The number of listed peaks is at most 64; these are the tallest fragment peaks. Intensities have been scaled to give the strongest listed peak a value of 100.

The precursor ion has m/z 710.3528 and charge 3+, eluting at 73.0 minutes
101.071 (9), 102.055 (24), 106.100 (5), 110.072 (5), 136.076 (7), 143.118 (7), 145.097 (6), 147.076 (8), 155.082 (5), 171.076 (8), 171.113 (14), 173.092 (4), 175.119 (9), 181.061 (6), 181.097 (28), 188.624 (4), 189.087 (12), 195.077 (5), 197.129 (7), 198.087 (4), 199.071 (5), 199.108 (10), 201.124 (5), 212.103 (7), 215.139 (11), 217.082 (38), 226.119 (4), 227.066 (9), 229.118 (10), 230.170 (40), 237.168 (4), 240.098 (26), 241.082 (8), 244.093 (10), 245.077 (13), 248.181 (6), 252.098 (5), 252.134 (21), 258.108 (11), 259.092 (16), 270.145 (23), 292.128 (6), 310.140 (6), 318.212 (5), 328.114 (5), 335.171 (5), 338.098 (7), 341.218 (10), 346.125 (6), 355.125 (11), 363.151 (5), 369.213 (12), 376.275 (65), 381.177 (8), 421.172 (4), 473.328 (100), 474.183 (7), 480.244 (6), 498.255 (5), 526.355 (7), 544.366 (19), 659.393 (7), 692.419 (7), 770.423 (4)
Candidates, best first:
#1 TDEQPTAVEEIEQDAPK[TMT6plex], probability 90%
Mods: a TMT 6/10/11-plex tag on K17
Molecular formula: C87[13C]4H146N21[15N]O36
Calculated monoisotopic mass: 2128.0375 Da
Mass error: -0.4 ppm
Explained intensity: 53%
Bond coverage: 7 of 16
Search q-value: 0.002
Measured neutral mass: 2128.037 Da
Fragment matches:
  101.071 immonium Q
  102.055 immonium E
  189.087 a2
  199.071 b2-H2O
  217.082 b2
  230.170 whole tag
  237.168 y2++
  252.134 PTA-H2O internal
  270.145 PTA internal
  328.114 b3-H2O
  346.125 b3
  369.213 PTAV internal
  376.275 y1
  473.328 y2
  474.183 b4
  498.255 PTAVE internal
  526.355 y3-H2O
  544.366 y3
  659.393 y4
  770.423 y5-NH3

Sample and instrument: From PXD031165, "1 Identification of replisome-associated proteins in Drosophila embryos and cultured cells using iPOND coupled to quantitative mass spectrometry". In terms of species, the sample is from Drosophila melanogaster. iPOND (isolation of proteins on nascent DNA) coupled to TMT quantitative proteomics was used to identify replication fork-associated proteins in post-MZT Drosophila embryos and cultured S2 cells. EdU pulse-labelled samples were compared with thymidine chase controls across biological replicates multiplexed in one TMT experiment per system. Experimental condition: material: whole embryos; time: 3-5 h after egg laying (post-MZT); extract: iPOND streptavidin pull-down of EdU-labelled nascent chromatin; multiplexed conditions: EdU pulse and thymidine chase replicates. Proteins were proteolysed with trypsin. The method of fragmentation was HCD.